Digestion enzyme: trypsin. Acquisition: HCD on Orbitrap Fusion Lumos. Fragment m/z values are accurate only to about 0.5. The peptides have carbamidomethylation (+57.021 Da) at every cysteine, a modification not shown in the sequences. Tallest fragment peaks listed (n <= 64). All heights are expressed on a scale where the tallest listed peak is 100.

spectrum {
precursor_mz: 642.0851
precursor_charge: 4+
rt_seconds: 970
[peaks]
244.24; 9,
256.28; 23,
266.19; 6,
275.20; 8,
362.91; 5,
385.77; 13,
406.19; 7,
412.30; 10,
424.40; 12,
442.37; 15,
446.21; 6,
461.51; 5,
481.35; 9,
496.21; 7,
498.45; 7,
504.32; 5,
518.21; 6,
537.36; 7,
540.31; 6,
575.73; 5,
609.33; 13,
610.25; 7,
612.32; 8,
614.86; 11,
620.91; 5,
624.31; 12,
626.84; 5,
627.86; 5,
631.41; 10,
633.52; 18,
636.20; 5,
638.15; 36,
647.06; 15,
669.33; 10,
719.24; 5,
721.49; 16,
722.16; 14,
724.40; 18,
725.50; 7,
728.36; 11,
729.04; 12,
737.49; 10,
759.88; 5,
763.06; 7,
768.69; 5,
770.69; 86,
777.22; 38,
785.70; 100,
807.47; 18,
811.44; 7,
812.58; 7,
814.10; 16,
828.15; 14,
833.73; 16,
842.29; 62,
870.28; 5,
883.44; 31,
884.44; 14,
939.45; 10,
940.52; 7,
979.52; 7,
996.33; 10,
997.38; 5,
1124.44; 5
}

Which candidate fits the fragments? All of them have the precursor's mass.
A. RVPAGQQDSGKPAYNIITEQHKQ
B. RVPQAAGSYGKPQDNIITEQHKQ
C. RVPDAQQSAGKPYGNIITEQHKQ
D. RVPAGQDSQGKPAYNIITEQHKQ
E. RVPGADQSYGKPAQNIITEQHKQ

Best fit: D
b and y ions matched to peaks: 25 for A, 17 for B, 16 for C, 28 for D and 22 for E.

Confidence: almost certain
Labelled peaks:
256.28,b2
275.20,y2
362.91,b7^2
385.77,y6^2
412.30,y3
424.40,b4
442.37,y7^2
481.35,b5
540.31,y4
609.33,b6
610.25,b6 13C
614.86,y16^3
647.06,b13^2
669.33,y5
721.49,y12^2
724.40,b7
725.50,b7 13C
728.36,b14^2
770.69,y6 or y21^3
785.70,y13^2 or b15^2
807.47,b22^3
811.44,b8
814.10,y14^2
842.29,b16^2
883.44,y7
884.44,y7 13C
939.45,b9
940.52,b9 13C
996.33,b10 or y8
1124.44,b11